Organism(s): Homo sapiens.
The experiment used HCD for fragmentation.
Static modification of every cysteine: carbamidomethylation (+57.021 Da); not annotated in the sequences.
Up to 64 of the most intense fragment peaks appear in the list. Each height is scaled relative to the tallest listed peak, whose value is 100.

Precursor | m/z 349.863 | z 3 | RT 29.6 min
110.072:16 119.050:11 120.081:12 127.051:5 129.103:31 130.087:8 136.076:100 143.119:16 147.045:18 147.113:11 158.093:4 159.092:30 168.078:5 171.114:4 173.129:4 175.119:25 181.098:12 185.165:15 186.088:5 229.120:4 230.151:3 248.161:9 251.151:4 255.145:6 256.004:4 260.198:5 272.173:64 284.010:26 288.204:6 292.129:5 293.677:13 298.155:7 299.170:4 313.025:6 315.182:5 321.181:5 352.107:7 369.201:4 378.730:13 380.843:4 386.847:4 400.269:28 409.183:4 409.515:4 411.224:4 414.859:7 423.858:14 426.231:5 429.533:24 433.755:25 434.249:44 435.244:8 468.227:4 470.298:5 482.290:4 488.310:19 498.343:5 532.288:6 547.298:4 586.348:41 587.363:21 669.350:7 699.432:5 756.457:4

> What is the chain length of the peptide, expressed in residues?
Length: 8 residues.

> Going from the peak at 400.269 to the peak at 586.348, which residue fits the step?
A residue mass of 186.079, that of tryptophan (W), matches the observed gap of 186.079.

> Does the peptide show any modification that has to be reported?
No, none.

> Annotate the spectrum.
175.119: y1 | 272.173: y2 | 400.269: y3 | 586.348: y4 | 293.677: y4^2 | 699.432: y5 | 756.457: y6 | 378.730: y6^2 | 292.129: b2 | 158.093: y1-NH3 | 255.145: y2-NH3 | 434.249: y7-NH3^2 | 143.119: internal-GI-CO | 171.114: internal-GI | 186.088: internal-QG | 299.170: internal-QGI | 315.182: internal-WK | 136.076: Imm-Y | 159.092: Imm-W

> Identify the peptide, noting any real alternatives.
{"YQGIWKPR": 0.99}

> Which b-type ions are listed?
b2.

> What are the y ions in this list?
y1, y2, y3, y4, y5 and y6.